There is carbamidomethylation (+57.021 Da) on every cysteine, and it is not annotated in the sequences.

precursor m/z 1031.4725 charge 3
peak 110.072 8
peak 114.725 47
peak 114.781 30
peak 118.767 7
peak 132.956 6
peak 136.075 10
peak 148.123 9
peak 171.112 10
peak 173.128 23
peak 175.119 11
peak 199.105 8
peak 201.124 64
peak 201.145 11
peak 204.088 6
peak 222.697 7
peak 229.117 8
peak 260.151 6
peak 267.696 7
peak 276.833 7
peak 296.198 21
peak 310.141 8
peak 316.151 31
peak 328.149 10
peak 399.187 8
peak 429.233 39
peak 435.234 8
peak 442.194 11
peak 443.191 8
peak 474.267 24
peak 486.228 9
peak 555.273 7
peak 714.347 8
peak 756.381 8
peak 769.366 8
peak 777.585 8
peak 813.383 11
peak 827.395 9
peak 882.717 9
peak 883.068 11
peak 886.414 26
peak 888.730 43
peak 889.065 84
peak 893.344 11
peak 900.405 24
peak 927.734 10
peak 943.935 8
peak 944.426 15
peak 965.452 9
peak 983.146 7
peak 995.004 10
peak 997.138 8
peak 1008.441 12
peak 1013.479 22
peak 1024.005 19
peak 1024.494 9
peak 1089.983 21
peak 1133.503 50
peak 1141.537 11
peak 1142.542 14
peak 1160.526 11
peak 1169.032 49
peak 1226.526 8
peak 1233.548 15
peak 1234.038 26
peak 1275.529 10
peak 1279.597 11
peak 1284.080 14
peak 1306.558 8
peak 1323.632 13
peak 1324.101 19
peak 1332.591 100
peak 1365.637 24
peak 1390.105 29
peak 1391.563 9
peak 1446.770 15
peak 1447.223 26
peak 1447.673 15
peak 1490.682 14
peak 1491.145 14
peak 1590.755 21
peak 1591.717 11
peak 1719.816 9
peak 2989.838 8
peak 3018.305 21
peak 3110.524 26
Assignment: ISLDPTEASYEDGYSVSHQLSACFPYR
How sure: 99%
Could also be: nothing close
Modified residues: only the fixed ones; Mass error: +2.8 ppm; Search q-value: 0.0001; Protein match: Hamartin (Tsc1, Q9EP53); Residues: 262-288; Species: Mus musculus; Neutral mass: 3091.396 Da
Annotated peaks: 110.072 [immonium H]; 136.075 [immonium Y]; 173.128 [a2]; 175.119 [y1]; 201.124 [b2]; 229.117 [LD internal]; 296.198 [b3-H2O]; 310.141 [PTE-H2O internal]; 316.151 [SLD internal]; 328.149 [PTE internal]; 399.187 [PTEA internal]; 429.233 [b4]; 435.234 [y3]; 442.194 [y7-NH3++]; 756.381 [b7]; 813.383 [y6]; 886.414 [y15++]; 900.405 [y7]; 943.935 [y16++]; 1008.441 [y17++]; 1013.479 [y8]; 1089.983 [y18++]; 1133.503 [y19++]; 1141.537 [y9]; 1142.542 [y9 iso1]; 1169.032 [y20++]; 1233.548 [y21++]; 1275.529 [y22-NH3++]; 1284.080 [y22++]; 1332.591 [y23++]; 1365.637 [y11]; 1390.105 [y24++]; 1447.673 [y12-NH3]

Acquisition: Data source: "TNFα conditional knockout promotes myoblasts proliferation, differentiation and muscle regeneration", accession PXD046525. Organism(s): Mus musculus. Conditions of this sample: material: primary myoblasts; genotype: floxed control (Tnf flox); time: 2 days differentiation; extract: cytoplasmic protein fraction. The protease used was trypsin. Acquisition details: instrument Orbitrap Exploris 480, fragmentation HCD.